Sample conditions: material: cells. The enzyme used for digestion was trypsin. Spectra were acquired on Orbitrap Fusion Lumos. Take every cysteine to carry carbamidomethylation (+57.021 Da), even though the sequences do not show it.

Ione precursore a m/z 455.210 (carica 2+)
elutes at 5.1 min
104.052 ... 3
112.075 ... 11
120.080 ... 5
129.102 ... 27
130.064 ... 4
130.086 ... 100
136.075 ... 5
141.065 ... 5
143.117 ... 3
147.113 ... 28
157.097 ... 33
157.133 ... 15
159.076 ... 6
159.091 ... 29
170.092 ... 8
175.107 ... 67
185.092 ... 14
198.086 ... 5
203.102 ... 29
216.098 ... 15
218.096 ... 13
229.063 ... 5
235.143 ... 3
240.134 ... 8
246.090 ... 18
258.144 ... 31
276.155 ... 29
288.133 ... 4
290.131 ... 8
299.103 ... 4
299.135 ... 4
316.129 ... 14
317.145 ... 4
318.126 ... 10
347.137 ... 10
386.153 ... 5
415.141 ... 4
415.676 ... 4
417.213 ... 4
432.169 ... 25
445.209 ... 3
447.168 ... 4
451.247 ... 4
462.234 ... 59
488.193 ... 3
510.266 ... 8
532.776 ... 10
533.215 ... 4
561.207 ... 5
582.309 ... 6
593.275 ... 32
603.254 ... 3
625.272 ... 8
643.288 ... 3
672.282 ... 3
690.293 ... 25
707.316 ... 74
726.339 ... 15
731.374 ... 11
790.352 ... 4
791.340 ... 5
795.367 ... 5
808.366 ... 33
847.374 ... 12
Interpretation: TTNMWEK
Estimated confidence: very high
PTMs: none; Elemental formula: C39H60N10O13S; Theoretical neutral mass: 908.4062 Da; Explained intensity: 77%; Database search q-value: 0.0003; Measured neutral mass: 908.405 Da; Stretches of unproven order: none
Annotation:
104.052 ... 3 immonium M
112.075 ... 11 n/a
120.080 ... 5 n/a
129.102 ... 27 y1-H2O
130.064 ... 4 n/a
130.086 ... 100 y1-NH3
136.075 ... 5 n/a
141.065 ... 5 n/a
143.117 ... 3 n/a
147.113 ... 28 y1
157.097 ... 33 n/a
157.133 ... 15 n/a
159.076 ... 6 n/a
159.091 ... 29 immonium W
170.092 ... 8 n/a
175.107 ... 67 a2
185.092 ... 14 b2-H2O
198.086 ... 5 TN-H2O internal
203.102 ... 29 b2
216.098 ... 15 TN internal
218.096 ... 13 NM-CO internal
229.063 ... 5 n/a
235.143 ... 3 n/a
240.134 ... 8 n/a
246.090 ... 18 NM internal
258.144 ... 31 y2-H2O
276.155 ... 29 y2
288.133 ... 4 y4-H2O^2
290.131 ... 8 MW-CO internal
299.103 ... 4 n/a
299.135 ... 4 b3-H2O
316.129 ... 14 WE internal
317.145 ... 4 b3
318.126 ... 10 MW internal
347.137 ... 10 TNM internal
386.153 ... 5 n/a
415.141 ... 4 n/a
415.676 ... 4 n/a
417.213 ... 4 n/a
432.169 ... 25 NMW internal
445.209 ... 3 y3-NH3
447.168 ... 4 MWE internal
451.247 ... 4 n/a
462.234 ... 59 y3
488.193 ... 3 n/a
510.266 ... 8 n/a
532.776 ... 10 n/a
533.215 ... 4 TNMW internal
561.207 ... 5 NMWE internal
582.309 ... 6 n/a
593.275 ... 32 y4
603.254 ... 3 n/a
625.272 ... 8 n/a
643.288 ... 3 n/a
672.282 ... 3 n/a
690.293 ... 25 y5-NH3
707.316 ... 74 y5
726.339 ... 15 n/a
731.374 ... 11 n/a
790.352 ... 4 y6-H2O
791.340 ... 5 y6-NH3
795.367 ... 5 n/a
808.366 ... 33 y6
847.374 ... 12 n/a